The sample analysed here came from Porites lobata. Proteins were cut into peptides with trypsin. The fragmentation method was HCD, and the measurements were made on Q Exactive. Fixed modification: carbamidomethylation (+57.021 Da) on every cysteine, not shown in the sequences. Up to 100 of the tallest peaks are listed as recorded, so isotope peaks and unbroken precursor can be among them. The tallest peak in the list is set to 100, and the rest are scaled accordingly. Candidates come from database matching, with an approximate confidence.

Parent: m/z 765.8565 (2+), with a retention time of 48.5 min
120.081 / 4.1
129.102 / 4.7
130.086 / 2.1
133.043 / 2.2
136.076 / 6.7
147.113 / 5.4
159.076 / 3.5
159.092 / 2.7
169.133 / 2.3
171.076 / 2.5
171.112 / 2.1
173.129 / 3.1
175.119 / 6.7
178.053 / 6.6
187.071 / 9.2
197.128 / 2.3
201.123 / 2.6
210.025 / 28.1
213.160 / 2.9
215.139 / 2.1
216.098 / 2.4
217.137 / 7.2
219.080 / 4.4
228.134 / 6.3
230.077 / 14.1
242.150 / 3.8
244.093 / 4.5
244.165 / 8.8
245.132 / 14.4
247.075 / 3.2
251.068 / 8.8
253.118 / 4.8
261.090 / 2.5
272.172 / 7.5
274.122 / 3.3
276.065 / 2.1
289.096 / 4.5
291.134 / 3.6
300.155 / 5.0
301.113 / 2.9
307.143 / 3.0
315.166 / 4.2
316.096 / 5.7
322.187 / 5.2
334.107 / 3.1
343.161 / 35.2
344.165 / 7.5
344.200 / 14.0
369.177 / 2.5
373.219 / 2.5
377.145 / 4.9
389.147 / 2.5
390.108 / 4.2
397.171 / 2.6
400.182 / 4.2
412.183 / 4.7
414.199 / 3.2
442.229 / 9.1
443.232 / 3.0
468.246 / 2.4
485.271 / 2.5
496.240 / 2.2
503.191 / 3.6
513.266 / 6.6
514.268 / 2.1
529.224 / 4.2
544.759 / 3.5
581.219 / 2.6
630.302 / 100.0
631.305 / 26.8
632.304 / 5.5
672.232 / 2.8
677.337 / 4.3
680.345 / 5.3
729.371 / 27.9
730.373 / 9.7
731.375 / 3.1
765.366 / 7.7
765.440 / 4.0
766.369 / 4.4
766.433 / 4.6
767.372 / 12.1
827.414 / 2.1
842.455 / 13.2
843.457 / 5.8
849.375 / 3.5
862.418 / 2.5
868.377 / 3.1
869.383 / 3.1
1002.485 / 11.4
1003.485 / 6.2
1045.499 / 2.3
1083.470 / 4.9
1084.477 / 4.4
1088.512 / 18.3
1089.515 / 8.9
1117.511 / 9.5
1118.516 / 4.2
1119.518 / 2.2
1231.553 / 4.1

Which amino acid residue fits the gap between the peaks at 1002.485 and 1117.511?
Observed difference: 115.026. Matching residue: aspartate (D). Residue mass: 115.027.

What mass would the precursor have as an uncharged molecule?
Applying (m/z − 1.00728) × 2 yields 1529.698 Da.

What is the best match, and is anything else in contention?
GELNDCIVPCTPR
Conf.: almost certain, 99%

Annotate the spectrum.
133.04 is immonium C(cam); 159.08 is a2; 175.12 is y1; 187.07 is b2; 272.17 is y2; 300.16 is b3; 343.16 is internal LND; 344.17 is internal LND iso1; 373.22 is y3; 389.15 is internal DCI; 390.11 is internal NDC; 397.17 is b4-17; 414.20 is b4; 503.19 is internal LNDC; 529.22 is b5; 630.30 is y5; 631.31 is y5 iso1; 632.30 is y5 iso2; 672.23 is b6-17; 729.37 is y6; 730.37 is y6 iso1; 731.38 is y6 iso2; 842.46 is y7; 843.46 is y7 iso1; 1002.49 is y8; 1003.49 is y8 iso1; 1117.51 is y9; 1118.52 is y9 iso1; 1119.52 is y9 iso2; 1231.55 is y10

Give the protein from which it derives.
C-1-tetrahydrofolate synthase, cytoplasmic (PLOB_00007383, A0ABN8QP83), residues 138 to 150.